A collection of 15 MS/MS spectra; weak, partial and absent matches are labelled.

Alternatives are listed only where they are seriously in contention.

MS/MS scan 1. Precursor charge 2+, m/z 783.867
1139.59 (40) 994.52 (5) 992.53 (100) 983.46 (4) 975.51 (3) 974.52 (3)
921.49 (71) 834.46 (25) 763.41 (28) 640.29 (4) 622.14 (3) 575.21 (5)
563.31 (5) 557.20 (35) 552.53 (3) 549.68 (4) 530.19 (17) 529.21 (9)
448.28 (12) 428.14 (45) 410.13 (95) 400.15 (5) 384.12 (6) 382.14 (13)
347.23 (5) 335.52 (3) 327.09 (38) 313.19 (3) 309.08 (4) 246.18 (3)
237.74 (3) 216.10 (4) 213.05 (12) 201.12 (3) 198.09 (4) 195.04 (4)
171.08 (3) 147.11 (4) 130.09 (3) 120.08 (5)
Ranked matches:
1) DN(-17.03)NTFASASLDTTVK | 70%
Annotated peaks: 147.11 [y1] | 246.18 [y2] | 347.23 [y3] | 448.28 [y4] | 563.31 [y5] | 763.41 [y7] | 834.46 [y8] | 921.49 [y9] | 992.53 [y10] | 1139.59 [y11] | 213.05 [b2] | 327.09 [b3] | 428.14 [b4] | 575.21 [b5] | 130.09 [y1-NH3] | 974.52 [y10-H2O] | 975.51 [y10-NH3] | 195.04 [b2-H2O] | 309.08 [b3-H2O] | 410.13 [b4-H2O] | 557.20 [b5-H2O] | 400.15 [a4] | 198.09 [internal-NT-H2O] | 201.12 [internal-SL] | 216.10 [internal-NT] | 120.08 [immonium F]

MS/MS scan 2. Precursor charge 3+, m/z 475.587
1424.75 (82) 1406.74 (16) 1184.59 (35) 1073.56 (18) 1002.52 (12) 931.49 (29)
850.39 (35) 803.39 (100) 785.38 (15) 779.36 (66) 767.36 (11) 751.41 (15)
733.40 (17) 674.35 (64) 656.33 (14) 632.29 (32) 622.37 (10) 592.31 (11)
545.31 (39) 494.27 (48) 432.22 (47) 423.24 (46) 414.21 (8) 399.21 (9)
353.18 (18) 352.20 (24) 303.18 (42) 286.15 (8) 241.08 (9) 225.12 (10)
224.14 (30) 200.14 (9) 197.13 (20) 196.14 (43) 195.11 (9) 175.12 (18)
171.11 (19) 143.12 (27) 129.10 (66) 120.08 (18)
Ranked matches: no reliable match

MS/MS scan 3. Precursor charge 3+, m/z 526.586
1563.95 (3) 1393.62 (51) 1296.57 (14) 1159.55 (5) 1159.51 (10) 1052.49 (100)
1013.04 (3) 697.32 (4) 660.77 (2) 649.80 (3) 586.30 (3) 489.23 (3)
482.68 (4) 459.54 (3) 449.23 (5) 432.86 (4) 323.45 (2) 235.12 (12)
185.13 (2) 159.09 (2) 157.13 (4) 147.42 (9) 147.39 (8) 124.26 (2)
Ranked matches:
1) LAPHN(+0.98)SAWNHGSGTK | 55%
2) LAPHNSAWN(+0.98)HGSGTK | 25%
Too few site-determining ions to place the modification firmly.
Annotated peaks (best match): 449.23 [y5] | 586.30 [y6] | 1159.51 [y11] | 1296.57 [y12] | 432.86 [y12^3+] | 1393.62 [y13] | 697.32 [y13^2+] | 185.13 [b2] | 157.13 [a2] | 159.09 [immonium W]

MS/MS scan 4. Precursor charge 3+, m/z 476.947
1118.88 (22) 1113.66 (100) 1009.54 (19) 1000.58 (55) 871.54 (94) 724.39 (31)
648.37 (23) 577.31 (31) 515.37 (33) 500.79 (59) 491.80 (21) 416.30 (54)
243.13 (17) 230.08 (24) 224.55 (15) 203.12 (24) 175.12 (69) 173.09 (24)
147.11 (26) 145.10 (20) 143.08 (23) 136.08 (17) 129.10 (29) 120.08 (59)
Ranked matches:
1) AATALENELVLKR at M+1 | 99%
Annotated peaks: 175.12 [y1] | 416.30 [y3] | 515.37 [y4] | 871.54 [y7] | 1000.58 [y8] | 500.79 [y8^2+] | 1113.66 [y9] | 143.08 [b2] | 491.80 [y8-H2O^2+] | 145.10 [internal-AT-CO] | 173.09 [internal-AT] | 243.13 [internal-LE]

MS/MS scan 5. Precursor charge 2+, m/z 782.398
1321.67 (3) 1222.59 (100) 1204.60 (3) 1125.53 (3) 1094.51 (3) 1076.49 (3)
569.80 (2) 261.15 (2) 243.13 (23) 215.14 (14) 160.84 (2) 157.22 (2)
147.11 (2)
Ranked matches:
1) EIVPGDVVEVSVGDK with a sodium ion in place of a proton (+21.982 Da); the site is not settled | 40%
Annotated peaks: 147.11 [y1] | 1125.53 [y11] | 1222.59 [y12] | 1321.67 [y13] | 243.13 [b2] | 1204.60 [y12-H2O] | 215.14 [a2]

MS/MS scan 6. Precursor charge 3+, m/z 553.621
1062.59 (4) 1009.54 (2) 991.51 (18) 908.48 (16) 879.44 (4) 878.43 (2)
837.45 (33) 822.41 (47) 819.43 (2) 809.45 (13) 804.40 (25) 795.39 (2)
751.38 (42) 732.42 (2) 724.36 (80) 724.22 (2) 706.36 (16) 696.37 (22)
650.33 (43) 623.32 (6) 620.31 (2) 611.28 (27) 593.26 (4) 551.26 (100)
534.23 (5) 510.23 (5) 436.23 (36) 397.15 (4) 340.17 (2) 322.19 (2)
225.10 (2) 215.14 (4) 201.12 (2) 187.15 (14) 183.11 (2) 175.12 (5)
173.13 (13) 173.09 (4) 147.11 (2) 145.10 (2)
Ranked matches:
1) TLSHGDLIATVN(+0.98)NFR | 95%
Annotated peaks: 175.12 [y1] | 322.19 [y2] | 436.23 [y3] | 551.26 [y4] | 650.33 [y5] | 751.38 [y6] | 822.41 [y7] | 215.14 [b2] | 611.28 [b6] | 724.36 [b7] | 837.45 [b8] | 908.48 [b9] | 1009.54 [b10] | 534.23 [y4-NH3] | 804.40 [y7-H2O] | 706.36 [b7-H2O] | 819.43 [b8-H2O] | 991.51 [b10-H2O] | 187.15 [a2] | 696.37 [a7] | 809.45 [a8] | 145.10 [internal-AT-CO] | 173.09 [internal-AT] | 173.13 [internal-LS-CO] | 183.11 [internal-LS-H2O] | 201.12 [internal-LS] | 225.10 [internal-SH] | 397.15 [internal-SHGD]

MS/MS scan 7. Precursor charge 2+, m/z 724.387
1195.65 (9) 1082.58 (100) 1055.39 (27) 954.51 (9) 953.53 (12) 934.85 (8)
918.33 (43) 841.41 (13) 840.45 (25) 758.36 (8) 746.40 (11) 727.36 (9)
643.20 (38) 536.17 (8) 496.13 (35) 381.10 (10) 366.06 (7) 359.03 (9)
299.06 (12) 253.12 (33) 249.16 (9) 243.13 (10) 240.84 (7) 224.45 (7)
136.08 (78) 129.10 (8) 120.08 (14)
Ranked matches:
1) KLPSDADLLELYA | 90%
Annotated peaks: 253.12 [y2] | 727.36 [b7] | 840.45 [b8] | 953.53 [b9] | 1082.58 [b10] | 1195.65 [b11] | 243.13 [internal-LE] | 136.08 [immonium Y]

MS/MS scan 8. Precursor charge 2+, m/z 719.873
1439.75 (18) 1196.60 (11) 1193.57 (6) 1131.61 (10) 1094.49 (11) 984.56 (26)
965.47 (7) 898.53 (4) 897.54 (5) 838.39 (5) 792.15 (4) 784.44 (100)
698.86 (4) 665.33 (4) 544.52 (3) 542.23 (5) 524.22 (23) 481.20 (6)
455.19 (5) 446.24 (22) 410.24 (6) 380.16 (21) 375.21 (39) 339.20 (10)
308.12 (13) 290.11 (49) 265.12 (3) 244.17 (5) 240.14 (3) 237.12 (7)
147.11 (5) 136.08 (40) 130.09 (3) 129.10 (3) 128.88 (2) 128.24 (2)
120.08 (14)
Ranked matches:
1) (+43.01)-TYFSLPAAVAPMK | 90%
Annotated peaks: 147.11 [y1] | 375.21 [y3] | 446.24 [y4] | 784.44 [y8] | 897.54 [y9] | 984.56 [y10] | 1131.61 [y11] | 308.12 [b2] | 455.19 [b3] | 542.23 [b4] | 129.10 [y1-H2O] | 130.09 [y1-NH3] | 290.11 [b2-H2O] | 524.22 [b4-H2O] | 240.14 [internal-PAA] | 339.20 [internal-PAAV] | 410.24 [internal-PAAVA] | 120.08 [immonium F] | 136.08 [immonium Y]

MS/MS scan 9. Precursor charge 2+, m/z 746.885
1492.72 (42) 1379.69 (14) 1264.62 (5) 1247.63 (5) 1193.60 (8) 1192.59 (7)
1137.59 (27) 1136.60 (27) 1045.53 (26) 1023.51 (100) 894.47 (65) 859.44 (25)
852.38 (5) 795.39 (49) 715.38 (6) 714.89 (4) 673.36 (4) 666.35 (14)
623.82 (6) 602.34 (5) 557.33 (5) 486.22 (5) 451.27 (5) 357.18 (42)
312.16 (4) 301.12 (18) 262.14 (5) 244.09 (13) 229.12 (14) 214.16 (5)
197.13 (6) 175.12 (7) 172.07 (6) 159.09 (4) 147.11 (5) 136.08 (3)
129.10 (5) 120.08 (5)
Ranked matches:
1) IN(+0.98)QLEVENTYLR | 99%
Annotated peaks: 175.12 [y1] | 451.27 [y3] | 666.35 [y5] | 795.39 [y6] | 894.47 [y7] | 1023.51 [y8] | 1136.60 [y9] | 1379.69 [y11] | 229.12 [b2] | 357.18 [b3] | 1247.63 [y10-NH3] | 623.82 [y10-H2O^2+] | 244.09 [internal-N(+0.98)Q] | 486.22 [internal-N(+0.98)QLE] | 136.08 [immonium Y]

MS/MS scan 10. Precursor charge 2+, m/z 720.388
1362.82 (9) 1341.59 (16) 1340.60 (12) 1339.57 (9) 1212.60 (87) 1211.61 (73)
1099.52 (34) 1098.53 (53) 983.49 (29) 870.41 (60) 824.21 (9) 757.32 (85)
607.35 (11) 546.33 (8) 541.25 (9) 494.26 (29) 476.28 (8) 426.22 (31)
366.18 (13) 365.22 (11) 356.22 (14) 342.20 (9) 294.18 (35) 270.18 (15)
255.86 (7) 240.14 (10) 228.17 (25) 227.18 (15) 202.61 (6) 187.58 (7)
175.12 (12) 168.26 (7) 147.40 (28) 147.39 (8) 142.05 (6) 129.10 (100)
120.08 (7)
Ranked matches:
1) VKLDLISEDGGHR at M+1 | 99%
Annotated peaks: 175.12 [y1] | 426.22 [y4] | 541.25 [y5] | 757.32 [y7] | 870.41 [y8] | 983.49 [y9] | 1098.53 [y10] | 1211.61 [y11] | 228.17 [b2] | 227.18 [internal-LI]

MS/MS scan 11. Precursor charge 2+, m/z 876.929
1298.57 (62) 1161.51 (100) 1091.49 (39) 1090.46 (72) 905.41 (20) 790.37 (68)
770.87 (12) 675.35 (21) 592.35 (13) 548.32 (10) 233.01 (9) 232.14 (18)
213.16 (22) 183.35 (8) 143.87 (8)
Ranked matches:
1) VLLEHAGQN(+0.98)DVSGAEGR | 98%
Annotated peaks: 232.14 [y2] | 675.35 [y7] | 790.37 [y8] | 905.41 [y9] | 1090.46 [y11] | 1161.51 [y12] | 1298.57 [y13] | 213.16 [b2] | 592.35 [b5]

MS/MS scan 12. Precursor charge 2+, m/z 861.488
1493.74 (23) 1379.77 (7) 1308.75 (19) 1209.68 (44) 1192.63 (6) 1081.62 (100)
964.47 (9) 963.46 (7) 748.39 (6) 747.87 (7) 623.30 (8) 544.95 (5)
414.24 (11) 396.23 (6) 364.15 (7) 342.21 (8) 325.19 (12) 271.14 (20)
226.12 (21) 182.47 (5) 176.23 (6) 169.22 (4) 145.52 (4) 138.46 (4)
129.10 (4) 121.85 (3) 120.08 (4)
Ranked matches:
1) AVATAVQPLNPLW(+15.99)AVR | 30%
Annotated peaks: 1081.62 [y9] | 1209.68 [y10] | 1308.75 [y11] | 1379.77 [y12] | 414.24 [b5] | 325.19 [b4-H2O] | 396.23 [b5-H2O] | 226.12 [internal-QP]

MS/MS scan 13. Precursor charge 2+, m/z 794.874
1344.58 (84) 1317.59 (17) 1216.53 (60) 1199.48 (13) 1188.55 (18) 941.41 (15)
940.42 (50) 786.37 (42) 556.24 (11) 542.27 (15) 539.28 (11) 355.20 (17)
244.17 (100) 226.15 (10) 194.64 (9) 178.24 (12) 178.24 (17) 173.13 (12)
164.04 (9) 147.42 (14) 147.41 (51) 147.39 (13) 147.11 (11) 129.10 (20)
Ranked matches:
1) KNEINESPEMGDPK at M+1 | 60%
Annotated peaks: 147.11 [y1] | 244.17 [y2] | 1216.53 [y11] | 1344.58 [b12] | 129.10 [y1-H2O] | 226.15 [y2-H2O]

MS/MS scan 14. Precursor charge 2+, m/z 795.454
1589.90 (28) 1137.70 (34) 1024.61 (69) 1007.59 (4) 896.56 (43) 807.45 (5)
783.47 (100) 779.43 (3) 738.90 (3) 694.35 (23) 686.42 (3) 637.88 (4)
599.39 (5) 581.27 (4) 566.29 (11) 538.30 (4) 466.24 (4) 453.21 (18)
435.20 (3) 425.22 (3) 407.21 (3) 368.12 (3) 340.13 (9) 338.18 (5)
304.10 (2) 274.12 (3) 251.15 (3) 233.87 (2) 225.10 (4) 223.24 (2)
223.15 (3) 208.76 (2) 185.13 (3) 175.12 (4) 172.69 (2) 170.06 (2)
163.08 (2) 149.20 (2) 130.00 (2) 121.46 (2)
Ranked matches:
1) IN(+0.98)SHLQLPSPIITR | 98%
Annotated peaks: 175.12 [y1] | 599.39 [y5] | 686.42 [y6] | 783.47 [y7] | 896.56 [y8] | 1024.61 [y9] | 1137.70 [y10] | 637.88 [y11^2+] | 453.21 [b4] | 566.29 [b5] | 694.35 [b6] | 1007.59 [y9-NH3] | 435.20 [b4-H2O] | 425.22 [a4] | 538.30 [a5] | 1589.90 [precursor] | 223.15 [internal-HL-CO] | 225.10 [internal-SH] | 251.15 [internal-HL] | 338.18 [internal-SHL] | 340.13 [internal-N(+0.98)SH]

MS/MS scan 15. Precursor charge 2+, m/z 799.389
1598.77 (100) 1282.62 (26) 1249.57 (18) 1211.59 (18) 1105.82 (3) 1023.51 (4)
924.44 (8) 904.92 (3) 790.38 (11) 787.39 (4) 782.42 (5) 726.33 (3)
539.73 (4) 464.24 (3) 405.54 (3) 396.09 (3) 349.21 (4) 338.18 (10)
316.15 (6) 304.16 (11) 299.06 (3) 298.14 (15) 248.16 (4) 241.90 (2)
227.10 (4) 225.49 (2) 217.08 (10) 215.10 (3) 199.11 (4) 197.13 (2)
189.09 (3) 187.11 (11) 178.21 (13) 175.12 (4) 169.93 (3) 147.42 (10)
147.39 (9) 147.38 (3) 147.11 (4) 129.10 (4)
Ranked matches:
1) DTVASTVHTTVDTTK with a sodium ion in place of a proton (+21.982 Da) (unlocalised) | 90%
Annotated peaks: 147.11 [y1] | 248.16 [y2] | 349.21 [y3] | 787.39 [y7] | 924.44 [y8] | 1023.51 [y9] | 1211.59 [y11] | 1282.62 [y12] | 217.08 [b2] | 316.15 [b3] | 1249.57 [b12] | 726.33 [b14^2+] | 129.10 [y1-H2O] | 298.14 [b3-H2O] | 189.09 [a2] | 790.38 [precursor-H2O^2+] | 338.18 [internal-TVH]

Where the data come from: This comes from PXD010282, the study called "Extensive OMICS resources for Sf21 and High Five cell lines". The study's record names Spodoptera frugiperda and Trichoplusia ni. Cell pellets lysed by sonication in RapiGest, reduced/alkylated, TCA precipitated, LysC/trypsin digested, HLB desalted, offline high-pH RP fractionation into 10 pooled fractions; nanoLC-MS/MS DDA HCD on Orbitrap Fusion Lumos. Digestion enzyme: trypsin. Fragment peaks have been charge-reduced to 1+ wherever their charge could be determined.